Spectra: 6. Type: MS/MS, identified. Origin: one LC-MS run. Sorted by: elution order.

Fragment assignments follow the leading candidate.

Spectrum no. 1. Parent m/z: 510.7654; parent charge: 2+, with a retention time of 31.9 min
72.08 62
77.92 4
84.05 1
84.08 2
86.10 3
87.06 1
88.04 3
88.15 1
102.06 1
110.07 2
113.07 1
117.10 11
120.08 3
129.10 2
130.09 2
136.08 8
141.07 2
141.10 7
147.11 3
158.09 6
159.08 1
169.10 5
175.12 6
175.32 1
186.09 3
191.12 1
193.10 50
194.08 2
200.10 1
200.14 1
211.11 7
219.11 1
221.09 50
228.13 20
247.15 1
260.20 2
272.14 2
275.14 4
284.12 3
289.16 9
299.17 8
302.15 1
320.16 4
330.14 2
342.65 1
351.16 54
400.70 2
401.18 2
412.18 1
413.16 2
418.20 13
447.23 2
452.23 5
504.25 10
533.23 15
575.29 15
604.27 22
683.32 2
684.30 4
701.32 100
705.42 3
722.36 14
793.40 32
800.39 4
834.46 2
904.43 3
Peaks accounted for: 175.12 (y1+), 447.23 (y4+), 504.25 (y5+), 575.29 (y6+), 722.36 (y7+), 793.40 (y8+), 228.13 (b2+), 299.17 (b3+), 158.09 (y1-NH3+), 904.43 (y9-NH3+), 452.23 (y9-H2O++), 211.11 (b2-NH3+), 200.14 (a2+), 186.09 (int AGG), 330.14 (int GGNT), 72.08 (Imm-V), 84.05 (Imm-Q-NH3), 87.06 (Imm-N), 120.08 (Imm-F)
Top hit: VQAFAGGNTR (0.95)
Explained intensity: 33%
Bonds covered: 6 of 9
Species: Segatella baroniae
Likely co-fragmented peptide: GYVPADENR/2 at m/z 510.74, with 221.09 (b2+), 289.16 (y2+), 320.16 (b3+), 418.20 (y3+), 533.23 (y4+), 604.27 (y5+), 701.32 (y6+), 800.39 (y7+)

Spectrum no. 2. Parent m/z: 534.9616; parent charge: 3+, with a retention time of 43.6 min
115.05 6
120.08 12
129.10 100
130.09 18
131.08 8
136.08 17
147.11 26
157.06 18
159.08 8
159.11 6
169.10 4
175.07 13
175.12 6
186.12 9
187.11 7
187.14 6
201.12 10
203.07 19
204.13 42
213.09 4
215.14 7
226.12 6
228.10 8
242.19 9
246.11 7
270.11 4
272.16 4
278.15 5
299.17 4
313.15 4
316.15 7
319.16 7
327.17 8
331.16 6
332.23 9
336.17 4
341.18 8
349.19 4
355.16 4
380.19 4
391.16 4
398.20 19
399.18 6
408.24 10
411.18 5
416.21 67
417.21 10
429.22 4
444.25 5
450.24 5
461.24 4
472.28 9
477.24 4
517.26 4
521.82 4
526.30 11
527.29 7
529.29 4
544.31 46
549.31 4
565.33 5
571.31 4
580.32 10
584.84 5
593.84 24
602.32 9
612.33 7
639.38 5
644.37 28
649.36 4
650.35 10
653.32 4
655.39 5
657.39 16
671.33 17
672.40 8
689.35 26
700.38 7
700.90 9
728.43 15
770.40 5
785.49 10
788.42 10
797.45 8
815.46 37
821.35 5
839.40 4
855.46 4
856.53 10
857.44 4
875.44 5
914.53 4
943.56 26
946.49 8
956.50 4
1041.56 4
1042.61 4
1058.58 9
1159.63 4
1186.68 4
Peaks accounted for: 147.11 (y1+), 204.13 (y2+), 319.16 (y3+), 416.21 (y4+), 544.31 (y5+), 657.39 (y6+), 728.43 (y7+), 815.46 (y8+), 408.24 (y8++), 914.53 (y9+), 1058.58 (y11+), 1159.63 (y12+), 580.32 (y12++), 331.16 (b3+), 444.25 (b4+), 602.32 (b6+), 689.35 (b7+), 788.42 (b8+), 875.44 (b9+), 946.49 (b10+), 700.38 (b14++), 129.10 (y1-H2O+), 130.09 (y1-NH3+), 186.12 (y2-H2O+), 187.11 (y2-NH3+), 398.20 (y4-H2O+), 399.18 (y4-NH3+), 526.30 (y5-H2O+), 639.38 (y6-H2O+), 797.45 (y8-H2O+), 571.31 (y12-H2O++), 313.15 (b3-H2O+), 671.33 (b7-H2O+), 336.17 (b7-H2O++), 770.40 (b8-H2O+), 857.44 (b9-H2O+), 429.22 (b9-H2O++), 1041.56 (b11-H2O+), 529.29 (precursor-NH3+++), 131.08 (int TG-CO), 159.08 (int TG), 175.07 (int SD-CO), 187.14 (int LT-CO), 203.07 (int SD), 213.09 (int PD), 215.14 (int LT), 228.10 (int TGS-H2O), 242.19 (int LK), 246.11 (int TGS), 270.11 (int PDG), 272.16 (int LTG), 316.15 (int SDL), 341.18 (int KPD)
Top hit: KSDLTGSVSALKPDGK (0.99)
Explained intensity: 66%
Bonds covered: 13 of 15
Species: Segatella baroniae

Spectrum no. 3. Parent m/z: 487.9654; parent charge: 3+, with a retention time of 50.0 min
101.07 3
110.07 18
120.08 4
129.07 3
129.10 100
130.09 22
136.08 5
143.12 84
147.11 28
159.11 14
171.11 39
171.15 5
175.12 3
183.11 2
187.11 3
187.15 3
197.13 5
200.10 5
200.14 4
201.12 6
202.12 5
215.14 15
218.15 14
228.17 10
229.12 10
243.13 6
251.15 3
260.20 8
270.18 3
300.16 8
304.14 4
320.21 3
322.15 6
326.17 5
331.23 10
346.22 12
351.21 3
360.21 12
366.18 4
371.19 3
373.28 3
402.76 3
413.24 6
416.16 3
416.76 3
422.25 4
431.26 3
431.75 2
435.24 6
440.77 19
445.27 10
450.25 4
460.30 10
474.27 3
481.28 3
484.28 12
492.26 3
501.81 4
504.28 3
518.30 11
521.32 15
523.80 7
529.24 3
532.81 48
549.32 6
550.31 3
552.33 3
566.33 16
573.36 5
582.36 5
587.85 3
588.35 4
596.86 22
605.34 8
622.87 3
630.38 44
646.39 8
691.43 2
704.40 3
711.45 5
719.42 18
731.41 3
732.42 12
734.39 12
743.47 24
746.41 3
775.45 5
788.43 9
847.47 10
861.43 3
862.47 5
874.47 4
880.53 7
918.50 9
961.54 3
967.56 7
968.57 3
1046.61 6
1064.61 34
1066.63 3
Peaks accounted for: 147.11 (y1+), 218.15 (y2+), 331.23 (y3+), 573.36 (y5+), 630.38 (y6+), 743.47 (y7+), 880.53 (y8+), 440.77 (y8++), 967.56 (y9+), 484.28 (y9++), 1064.61 (y10+), 532.81 (y10++), 596.86 (y11++), 646.39 (y12++), 431.26 (y12+++), 171.11 (b2+), 270.18 (b3+), 582.36 (b6+), 719.42 (b7+), 360.21 (b7++), 416.76 (b8++), 445.27 (b9++), 501.81 (b10++), 566.33 (b11++), 622.87 (b12++), 129.10 (y1-H2O+), 130.09 (y1-NH3+), 200.14 (y2-H2O+), 201.12 (y2-NH3+), 1046.61 (y10-H2O+), 523.80 (y10-H2O++), 587.85 (y11-H2O++), 588.35 (y11-NH3++), 351.21 (b7-H2O++), 143.12 (a2+), 691.43 (a7+), 215.14 (int LE-CO), 228.17 (int VK), 243.13 (int LE), 251.15 (int HL), 300.16 (int GLE), 304.14 (int PSH-H2O), 322.15 (int PSH), 413.24 (int LGLE), 435.24 (int PSHL), 450.25 (int KPSH), 492.26 (int PSHLG), 605.34 (int PSHLGL), 110.07 (Imm-H)
Top hit: AVVKPSHLGLELAK (0.99)
Explained intensity: 73%
Bonds covered: 12 of 13
Species: Segatella baroniae

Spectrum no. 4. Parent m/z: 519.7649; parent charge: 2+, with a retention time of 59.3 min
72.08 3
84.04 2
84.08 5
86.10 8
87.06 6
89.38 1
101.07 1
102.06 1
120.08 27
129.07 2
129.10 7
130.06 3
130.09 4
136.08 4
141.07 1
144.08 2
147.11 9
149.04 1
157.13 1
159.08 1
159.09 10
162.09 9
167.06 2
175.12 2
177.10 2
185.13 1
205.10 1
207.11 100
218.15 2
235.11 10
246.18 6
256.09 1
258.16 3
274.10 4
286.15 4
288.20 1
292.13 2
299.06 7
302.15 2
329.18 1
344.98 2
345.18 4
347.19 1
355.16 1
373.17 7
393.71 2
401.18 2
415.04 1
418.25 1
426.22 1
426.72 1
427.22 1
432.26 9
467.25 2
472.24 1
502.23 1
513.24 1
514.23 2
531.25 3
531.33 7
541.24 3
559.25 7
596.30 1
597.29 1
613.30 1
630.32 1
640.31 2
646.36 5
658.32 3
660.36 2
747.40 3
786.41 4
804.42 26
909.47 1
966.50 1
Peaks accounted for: 147.11 (y1+), 246.18 (y2+), 432.26 (y3+), 531.33 (y4+), 646.36 (y5+), 747.40 (y6+), 804.42 (y7+), 235.11 (b2+), 292.13 (b3+), 129.10 (y1-H2O+), 130.09 (y1-NH3+), 786.41 (y7-H2O+), 393.71 (y7-H2O++), 467.25 (y8-H2O++), 207.11 (a2+), 141.07 (int GT-H2O), 159.08 (int GT), 177.10 (int FG-CO), 205.10 (int FG), 256.09 (int GTD-H2O), 258.16 (int VW-CO), 274.10 (int GTD), 286.15 (int VW), 373.17 (int GTDV), 401.18 (int DVW), 502.23 (int TDVW), 72.08 (Imm-V), 84.08 (Imm-K-NH3), 120.08 (Imm-F), 159.09 (Imm-W)
Top hit: SFGTDVWVK (0.99)
Explained intensity: 71%
Bonds covered: 7 of 8
Species: Segatella baroniae

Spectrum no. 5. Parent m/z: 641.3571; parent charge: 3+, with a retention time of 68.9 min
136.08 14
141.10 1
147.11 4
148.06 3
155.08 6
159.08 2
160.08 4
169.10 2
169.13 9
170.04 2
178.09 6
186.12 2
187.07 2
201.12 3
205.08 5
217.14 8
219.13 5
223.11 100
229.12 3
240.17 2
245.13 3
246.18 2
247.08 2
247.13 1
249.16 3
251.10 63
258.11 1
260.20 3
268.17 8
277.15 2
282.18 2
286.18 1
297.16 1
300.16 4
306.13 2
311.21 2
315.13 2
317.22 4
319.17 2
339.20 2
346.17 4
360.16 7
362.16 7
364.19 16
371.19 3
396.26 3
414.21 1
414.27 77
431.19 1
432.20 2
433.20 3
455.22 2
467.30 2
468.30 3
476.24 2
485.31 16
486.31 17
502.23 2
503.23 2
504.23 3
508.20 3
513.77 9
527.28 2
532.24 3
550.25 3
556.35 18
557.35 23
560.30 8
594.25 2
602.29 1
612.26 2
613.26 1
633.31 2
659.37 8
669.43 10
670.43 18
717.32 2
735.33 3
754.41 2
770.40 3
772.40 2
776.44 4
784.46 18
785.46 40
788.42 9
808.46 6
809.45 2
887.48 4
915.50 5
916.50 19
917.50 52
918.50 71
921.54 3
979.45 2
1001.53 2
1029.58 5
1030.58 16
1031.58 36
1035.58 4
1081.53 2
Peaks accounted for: 147.11 (y1+), 246.18 (y2+), 560.30 (y5+), 659.37 (y6+), 788.42 (y7+), 887.48 (y8+), 1001.53 (y9+), 169.10 (b2+), 282.18 (b3+), 808.46 (b9+), 921.54 (b10+), 1035.58 (b11+), 770.40 (y7-H2O+), 917.50 (y18-NH3++), 141.10 (a2+)
Top hit: APLPGTITGINVEVGQEVK (0.90)
Explained intensity: 12%
Bonds covered: 10 of 18
Species: Segatella baroniae
Likely co-fragmented peptide: SYIMDIAAPGLK/2 at m/z 639.84, with 251.10 (b2+), 260.20 (y2+), 317.22 (y3+), 364.19 (b3+), 414.27 (y4+), 485.31 (y5+), 556.35 (y6+), 669.43 (y7+), 784.46 (y8+), 915.50 (y9+)

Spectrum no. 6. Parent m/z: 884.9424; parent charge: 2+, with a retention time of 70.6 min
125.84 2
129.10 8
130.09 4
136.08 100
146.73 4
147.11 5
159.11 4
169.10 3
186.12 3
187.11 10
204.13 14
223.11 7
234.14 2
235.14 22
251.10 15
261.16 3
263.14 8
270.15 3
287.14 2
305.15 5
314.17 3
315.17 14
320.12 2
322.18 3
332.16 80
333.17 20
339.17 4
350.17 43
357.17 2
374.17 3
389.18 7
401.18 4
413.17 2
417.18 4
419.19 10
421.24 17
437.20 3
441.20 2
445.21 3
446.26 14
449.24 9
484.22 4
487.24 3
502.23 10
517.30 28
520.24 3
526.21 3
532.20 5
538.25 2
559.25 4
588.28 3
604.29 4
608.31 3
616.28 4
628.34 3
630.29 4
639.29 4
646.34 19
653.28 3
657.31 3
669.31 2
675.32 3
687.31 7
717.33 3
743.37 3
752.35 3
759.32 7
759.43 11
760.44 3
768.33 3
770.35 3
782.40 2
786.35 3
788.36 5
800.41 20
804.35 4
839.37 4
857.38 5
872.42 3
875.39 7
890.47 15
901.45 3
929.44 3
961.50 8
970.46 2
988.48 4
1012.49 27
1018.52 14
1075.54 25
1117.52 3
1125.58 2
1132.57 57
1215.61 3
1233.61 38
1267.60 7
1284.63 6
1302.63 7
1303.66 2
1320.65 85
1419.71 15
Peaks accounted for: 147.11 (y1+), 204.13 (y2+), 333.17 (y3+), 446.26 (y4+), 517.30 (y5+), 646.34 (y6+), 759.43 (y7+), 890.47 (y8+), 961.50 (y9+), 1018.52 (y10+), 1075.54 (y11+), 1132.57 (y12+), 1233.61 (y13+), 1320.65 (y14+), 1419.71 (y15+), 187.11 (b2+), 350.17 (b3+), 449.24 (b4+), 129.10 (y1-H2O+), 130.09 (y1-NH3+), 186.12 (y2-H2O+), 315.17 (y3-H2O+), 1215.61 (y13-H2O+), 608.31 (y13-H2O++), 1302.63 (y14-H2O+), 169.10 (b2-H2O+), 332.16 (b3-H2O+), 159.11 (a2+), 322.18 (a3+), 421.24 (a4+), 223.11 (int SY-CO), 235.14 (int YV-CO), 251.10 (int SY), 263.14 (int YV), 374.17 (int MLE), 437.20 (int SYVS), 445.21 (int AMLE), 136.08 (Imm-Y)
Top hit: VSYVSTGGGAMLEAIEGK (0.99)
Explained intensity: 73%
Bonds covered: 16 of 17
Species: Segatella baroniae

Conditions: Sampled organism(s): Segatella baroniae B14. Prevotella bryantii B14 was grown anaerobically with or without monensin (ethanol vehicle control) and sampled over 72 h for label-free proteomics. The design compares monensin-treated and control cultures across time points, with triplicate cultures. The protease here was trypsin. Note that the data were acquired on Q Exactive HF with HCD fragmentation.